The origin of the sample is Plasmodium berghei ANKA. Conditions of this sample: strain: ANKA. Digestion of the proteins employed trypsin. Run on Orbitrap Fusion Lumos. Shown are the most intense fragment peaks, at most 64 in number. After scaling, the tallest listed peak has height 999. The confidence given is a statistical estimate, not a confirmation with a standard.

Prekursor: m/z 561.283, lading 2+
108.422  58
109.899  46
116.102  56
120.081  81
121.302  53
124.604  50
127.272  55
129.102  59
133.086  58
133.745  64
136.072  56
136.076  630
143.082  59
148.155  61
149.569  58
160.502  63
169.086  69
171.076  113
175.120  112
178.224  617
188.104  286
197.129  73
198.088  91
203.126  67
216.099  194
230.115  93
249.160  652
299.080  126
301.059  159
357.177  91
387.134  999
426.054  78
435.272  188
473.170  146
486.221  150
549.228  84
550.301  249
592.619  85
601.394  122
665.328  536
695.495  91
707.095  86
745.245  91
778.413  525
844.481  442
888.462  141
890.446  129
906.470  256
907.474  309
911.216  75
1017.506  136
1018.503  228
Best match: NTQIDDFIR - secure, 99%
Mods: none; Molecular formula: C48H76N14O17; Monoisotopic mass: 1120.5513 Da; Intensity explained: 29%; Protein match: DNA polymerase (PBANKA_0613200, A0A509AH41); Residues: 88-96; Species: Plasmodium berghei; Neutral mass: 1120.551 Da; Residues the ladder does not order: N1-T2, F7-I8
Peak labels: F immonium at 120.081; y(1)+ at 175.120; a(2)+ at 188.104; b(2)-H2O+ at 198.088; b(2)+ at 216.099; internal-QID at 357.177; y(3)+ at 435.272; y(4)+ at 550.301; y(5)+ at 665.328; y(6)+ at 778.413; y(7)-H2O+ at 888.462; y(7)+ at 906.470